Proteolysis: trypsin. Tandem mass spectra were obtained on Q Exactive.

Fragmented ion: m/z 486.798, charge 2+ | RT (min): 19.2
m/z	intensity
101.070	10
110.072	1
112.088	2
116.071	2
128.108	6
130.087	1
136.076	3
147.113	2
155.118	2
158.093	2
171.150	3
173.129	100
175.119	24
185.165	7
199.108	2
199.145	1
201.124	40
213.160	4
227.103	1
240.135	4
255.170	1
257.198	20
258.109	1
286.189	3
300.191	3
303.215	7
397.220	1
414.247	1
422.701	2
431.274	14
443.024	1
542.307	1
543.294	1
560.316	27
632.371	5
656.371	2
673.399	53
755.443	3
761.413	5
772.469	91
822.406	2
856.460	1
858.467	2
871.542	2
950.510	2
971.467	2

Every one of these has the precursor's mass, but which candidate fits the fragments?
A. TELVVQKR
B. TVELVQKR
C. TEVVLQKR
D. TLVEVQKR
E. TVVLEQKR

Answer E: TVVLEQKR. Ion types: b and y; matched: 4 for A, 6 for B, 4 for C, 4 for D and 9 for E.

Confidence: high, 99%
Explained peaks: 101.070 imm(Q), 112.088 imm(R-NH3), 158.093 y(1)-NH3, 171.150 internal-VV-CO, 173.129 a(2), 175.119 y(1), 185.165 internal-VL-CO, 199.145 internal-VV, 201.124 b(2), 213.160 internal-VL, 258.109 internal-EQ, 286.189 y(2)-NH3, 300.191 b(3), 303.215 y(2), 414.247 y(3)-NH3, 431.274 y(3), 542.307 y(4)-H2O, 543.294 y(4)-NH3, 560.316 y(4), 656.371 y(5)-NH3, 673.399 y(5), 755.443 y(6)-NH3, 772.469 y(6), 871.542 y(7)